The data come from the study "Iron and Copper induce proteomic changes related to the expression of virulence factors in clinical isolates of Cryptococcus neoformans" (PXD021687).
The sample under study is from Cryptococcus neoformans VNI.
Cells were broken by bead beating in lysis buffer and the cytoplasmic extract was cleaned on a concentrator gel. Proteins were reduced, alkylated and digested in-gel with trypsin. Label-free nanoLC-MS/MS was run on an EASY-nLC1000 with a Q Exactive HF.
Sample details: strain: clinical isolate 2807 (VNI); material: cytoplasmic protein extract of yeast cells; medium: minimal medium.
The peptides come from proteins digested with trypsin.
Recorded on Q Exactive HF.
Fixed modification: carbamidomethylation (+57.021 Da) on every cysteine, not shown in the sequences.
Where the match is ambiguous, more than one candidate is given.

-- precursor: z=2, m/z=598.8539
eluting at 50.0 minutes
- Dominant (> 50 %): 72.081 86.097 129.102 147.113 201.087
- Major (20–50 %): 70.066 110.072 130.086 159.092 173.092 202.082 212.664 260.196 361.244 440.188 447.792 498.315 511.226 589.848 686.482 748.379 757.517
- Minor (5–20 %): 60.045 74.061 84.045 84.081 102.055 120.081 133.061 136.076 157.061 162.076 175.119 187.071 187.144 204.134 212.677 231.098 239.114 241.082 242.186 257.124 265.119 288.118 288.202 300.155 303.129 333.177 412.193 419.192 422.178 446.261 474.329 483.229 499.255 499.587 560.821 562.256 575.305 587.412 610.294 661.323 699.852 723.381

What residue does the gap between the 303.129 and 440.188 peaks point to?
The match is histidine (H): gap 137.059, residue mass 137.059.

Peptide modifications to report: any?
No modification to report.

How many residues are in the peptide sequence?
It has 11 residues.

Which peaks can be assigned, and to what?
y1 = 147.113, y2 = 260.196, y3 = 361.244, y4 = 474.329, y5 = 587.412, y6 = 686.482, y7 = 757.517, y8^2 = 447.792, y9^2 = 498.315, b2 = 202.082, b3 = 303.129, b4 = 440.188, b5 = 511.226, b6 = 610.294, b7 = 723.381, y1-18 = 129.102, y1-17 = 130.086, y2-18 = 242.186, b4-18 = 422.178, a1 = 60.045, a4 = 412.193, a5 = 483.229, p-18^2 = 589.848, internal TH = 239.114, imm. V = 72.081, imm. T = 74.061, imm. K-17 = 84.081, imm. L/I = 86.097, imm. H = 110.072

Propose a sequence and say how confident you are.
{"SNTHAVLLTLK": "99%"}

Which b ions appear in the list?
b2, b3, b4, b5, b6 and b7.